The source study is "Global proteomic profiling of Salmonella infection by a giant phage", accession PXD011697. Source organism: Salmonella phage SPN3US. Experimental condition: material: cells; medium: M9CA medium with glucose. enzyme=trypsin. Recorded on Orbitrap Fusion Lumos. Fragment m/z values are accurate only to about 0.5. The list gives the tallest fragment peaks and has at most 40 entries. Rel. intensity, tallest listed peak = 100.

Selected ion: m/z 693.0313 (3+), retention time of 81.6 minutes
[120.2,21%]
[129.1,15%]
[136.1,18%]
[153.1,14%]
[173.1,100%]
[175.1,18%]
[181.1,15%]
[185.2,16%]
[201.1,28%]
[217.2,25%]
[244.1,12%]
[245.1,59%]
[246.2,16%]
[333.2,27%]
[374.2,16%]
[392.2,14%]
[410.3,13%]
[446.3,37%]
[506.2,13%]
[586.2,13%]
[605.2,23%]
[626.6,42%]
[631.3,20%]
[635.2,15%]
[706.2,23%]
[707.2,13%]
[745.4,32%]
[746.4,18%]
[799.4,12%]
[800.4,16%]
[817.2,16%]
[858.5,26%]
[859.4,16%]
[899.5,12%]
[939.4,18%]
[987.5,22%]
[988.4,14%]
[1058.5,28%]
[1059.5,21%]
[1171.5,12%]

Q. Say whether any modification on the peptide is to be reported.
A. Yep: oxidation on M4 and carbamidomethylation on K14.

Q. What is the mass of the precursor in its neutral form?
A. First m/z − 1.00728, then × 3: 2076.072 Da.

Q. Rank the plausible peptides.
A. TVPM[Oxidation]FNEALAELNK[Carbamidomethyl]ISAR (confidence 0.90)

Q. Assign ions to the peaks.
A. 175.1 y1, 333.2 y3, 446.3 y4, 631.3 y5, 745.4 y6, 858.5 y7, 987.5 y8, 1058.5 y9, 1171.5 y10, 586.2 y10 2+, 939.4 y16 2+, 626.6 y16 3+, 201.1 b2, 706.2 b6, 173.1 a2, 817.2 y14 2+ or b7-H2O, 120.2 F immonium, 707.2 b6 isotope, 746.4 y6 isotope, 859.4 y7 isotope, 1059.5 y9 isotope

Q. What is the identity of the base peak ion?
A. m/z 173.1 is due to a2, that is, the first 2 residues (TV), charge 1+, minus CO.